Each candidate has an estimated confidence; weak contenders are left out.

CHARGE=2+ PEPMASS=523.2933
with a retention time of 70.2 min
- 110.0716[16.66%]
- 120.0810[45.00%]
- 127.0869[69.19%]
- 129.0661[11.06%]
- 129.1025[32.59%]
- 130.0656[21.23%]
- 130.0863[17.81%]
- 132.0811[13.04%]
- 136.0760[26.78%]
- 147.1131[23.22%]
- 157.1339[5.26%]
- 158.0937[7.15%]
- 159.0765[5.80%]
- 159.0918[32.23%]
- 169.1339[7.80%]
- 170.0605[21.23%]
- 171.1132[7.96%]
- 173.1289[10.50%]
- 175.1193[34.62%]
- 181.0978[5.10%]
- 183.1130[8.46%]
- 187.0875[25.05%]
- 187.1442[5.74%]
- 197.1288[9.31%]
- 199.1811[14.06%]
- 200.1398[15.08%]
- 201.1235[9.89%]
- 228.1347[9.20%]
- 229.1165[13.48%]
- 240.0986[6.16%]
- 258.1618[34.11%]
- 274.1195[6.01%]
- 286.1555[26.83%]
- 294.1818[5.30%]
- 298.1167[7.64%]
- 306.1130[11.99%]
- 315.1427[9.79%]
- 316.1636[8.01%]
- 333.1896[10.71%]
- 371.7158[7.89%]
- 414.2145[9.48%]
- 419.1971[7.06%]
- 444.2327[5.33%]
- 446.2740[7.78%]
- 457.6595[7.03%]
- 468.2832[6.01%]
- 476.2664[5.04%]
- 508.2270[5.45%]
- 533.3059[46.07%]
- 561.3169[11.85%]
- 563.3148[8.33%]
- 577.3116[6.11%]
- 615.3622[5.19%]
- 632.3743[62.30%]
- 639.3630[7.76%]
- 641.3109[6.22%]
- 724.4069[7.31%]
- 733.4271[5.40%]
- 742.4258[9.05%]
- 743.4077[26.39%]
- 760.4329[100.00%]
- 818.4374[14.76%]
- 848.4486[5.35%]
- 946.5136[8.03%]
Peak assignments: 175.1193 [y1+ +R]; 333.1896 [y3+ +SA]; 446.2740 [y4+ +I]; 533.3059 [y5+ +S]; 632.3743 [y6+ +V]; 760.4329 [y7+ +Q]; 946.5136 [y8+ +W]; 286.1555 [b2+ +VW]; 414.2145 [b3+ +Q]; 158.0937 [y1-NH3+]; 316.1636 [y3-NH3+]; 742.4258 [y7-H2O+]; 743.4077 [y7-NH3+]; 371.7158 [y7-H2O++]; 258.1618 [a2+]; 159.0765 [int. SA]; 173.1289 [int. SI-CO]; 183.1130 [int. SI-H2O]; 200.1398 [int. QV-CO]; 201.1235 [int. SI]; 228.1347 [int. QV]; 159.0918 [imm W]
What it could be: {"VWQVSISAR": "very strong"}
PTMs: none
Formula: C47H76N14O13
Mass error: +0.4 ppm
Bonds covered: 7 of 8
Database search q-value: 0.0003
Observed mass: 1044.572 Da

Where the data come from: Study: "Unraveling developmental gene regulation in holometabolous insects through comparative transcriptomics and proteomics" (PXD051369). Sample organism: Bombyx mori. Recorded for this sample: material: whole animal; time: pupa, day 3 post-pupation; stage: pupa. Digestion of the proteins employed trypsin. The spectra come from Orbitrap Exploris 480, and fragmentation was by HCD.